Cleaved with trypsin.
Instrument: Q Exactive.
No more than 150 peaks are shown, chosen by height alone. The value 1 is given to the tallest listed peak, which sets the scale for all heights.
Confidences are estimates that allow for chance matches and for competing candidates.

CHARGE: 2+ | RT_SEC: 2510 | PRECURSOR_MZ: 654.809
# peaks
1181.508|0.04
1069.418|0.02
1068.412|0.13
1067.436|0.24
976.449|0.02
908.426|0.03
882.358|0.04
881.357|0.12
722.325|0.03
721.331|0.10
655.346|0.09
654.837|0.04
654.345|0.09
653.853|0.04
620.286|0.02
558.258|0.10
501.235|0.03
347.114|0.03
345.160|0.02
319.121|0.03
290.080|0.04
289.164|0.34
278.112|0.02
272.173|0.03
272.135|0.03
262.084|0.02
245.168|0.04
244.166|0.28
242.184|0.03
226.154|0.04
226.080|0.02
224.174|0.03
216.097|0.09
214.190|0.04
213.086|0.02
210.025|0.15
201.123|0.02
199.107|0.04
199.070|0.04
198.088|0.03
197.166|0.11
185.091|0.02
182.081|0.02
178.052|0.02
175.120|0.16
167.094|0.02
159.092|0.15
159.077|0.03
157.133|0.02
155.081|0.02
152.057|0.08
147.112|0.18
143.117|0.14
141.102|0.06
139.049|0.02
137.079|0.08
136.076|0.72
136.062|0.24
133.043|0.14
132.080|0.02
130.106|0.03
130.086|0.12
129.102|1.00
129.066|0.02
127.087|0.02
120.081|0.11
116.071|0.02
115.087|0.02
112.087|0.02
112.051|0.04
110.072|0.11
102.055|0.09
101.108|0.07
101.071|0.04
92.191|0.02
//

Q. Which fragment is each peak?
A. 175.120 [y1]; 289.164 [y2]; 501.235 [y4]; 558.258 [y5]; 721.331 [y6]; 881.357 [y7]; 1067.436 [y8]; 242.184 [b2]; 272.135 [y2-NH3]; 224.174 [b2-H2O]; 101.108 [a1]; 214.190 [a2]; 112.087 [imm(R-NH3)]; 133.043 [imm(C(cam))]; 136.076 [imm(Y)]; 159.092 [imm(W)]; 137.079 [imm(Y) iso1]; 882.358 [y7 iso1]

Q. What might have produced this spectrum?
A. KIWC(+57.02)YGPDNR (very strong, 99%)

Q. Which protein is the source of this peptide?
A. Elongation factor 2 (Tb10.70.2650, Q38BE4), residues 636 to 645.

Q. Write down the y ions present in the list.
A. y1, y2, y4, y5, y6, y7 and y8.

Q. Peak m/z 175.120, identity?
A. It is y1 at m/z 175.120: the last residue (R), charge 1+.